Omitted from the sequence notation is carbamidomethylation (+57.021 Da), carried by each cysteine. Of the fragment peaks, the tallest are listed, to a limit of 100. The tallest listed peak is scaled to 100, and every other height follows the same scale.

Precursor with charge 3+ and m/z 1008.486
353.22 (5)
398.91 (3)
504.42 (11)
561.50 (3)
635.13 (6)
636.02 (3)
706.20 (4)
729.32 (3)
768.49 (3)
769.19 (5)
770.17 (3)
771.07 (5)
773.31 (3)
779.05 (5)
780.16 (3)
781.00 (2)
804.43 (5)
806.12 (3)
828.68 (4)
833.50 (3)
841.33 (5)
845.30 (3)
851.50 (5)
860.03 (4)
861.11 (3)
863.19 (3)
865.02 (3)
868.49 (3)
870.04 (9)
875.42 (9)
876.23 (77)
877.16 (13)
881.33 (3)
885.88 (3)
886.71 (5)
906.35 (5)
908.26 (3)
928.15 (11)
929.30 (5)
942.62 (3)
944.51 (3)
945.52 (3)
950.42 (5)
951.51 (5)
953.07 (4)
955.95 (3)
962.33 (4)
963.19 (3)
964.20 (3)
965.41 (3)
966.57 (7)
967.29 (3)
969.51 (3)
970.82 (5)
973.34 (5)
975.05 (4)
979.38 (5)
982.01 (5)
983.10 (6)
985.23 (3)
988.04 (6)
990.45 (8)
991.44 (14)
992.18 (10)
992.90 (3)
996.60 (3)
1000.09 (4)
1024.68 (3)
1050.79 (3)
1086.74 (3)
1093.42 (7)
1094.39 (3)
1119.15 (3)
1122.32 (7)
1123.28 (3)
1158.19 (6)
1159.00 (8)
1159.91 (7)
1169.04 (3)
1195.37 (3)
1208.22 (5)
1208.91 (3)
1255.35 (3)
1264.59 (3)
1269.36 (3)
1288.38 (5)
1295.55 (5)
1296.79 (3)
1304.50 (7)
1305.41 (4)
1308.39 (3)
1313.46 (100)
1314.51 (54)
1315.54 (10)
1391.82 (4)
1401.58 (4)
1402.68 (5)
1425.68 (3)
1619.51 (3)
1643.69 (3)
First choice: ELGVPIVMHDYLTGGFTAN(deam)TSLAHYCR
P(correct): 0.90
Chemical formula: C134H203N35O41S2
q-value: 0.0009
Neutral mass: 3022.436 Da
Annotation:
y8(2+): 504.42
y4: 635.13
y4+i: 636.02
y5: 706.20
y23-H2O(3+) or y23-NH3(3+): 870.04
y23(3+) or y16-H2O(2+): 876.23
y7: 906.35
y25(3+): 928.15
y8-NH3: 990.45
y9: 1122.32
y9+i: 1123.28
y22(2+): 1264.59
y23(2+): 1313.46

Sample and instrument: Protease for the digest: trypsin. Fragmentation used: CID. Low-resolution MS/MS; allow 0.5 m/z on fragment masses.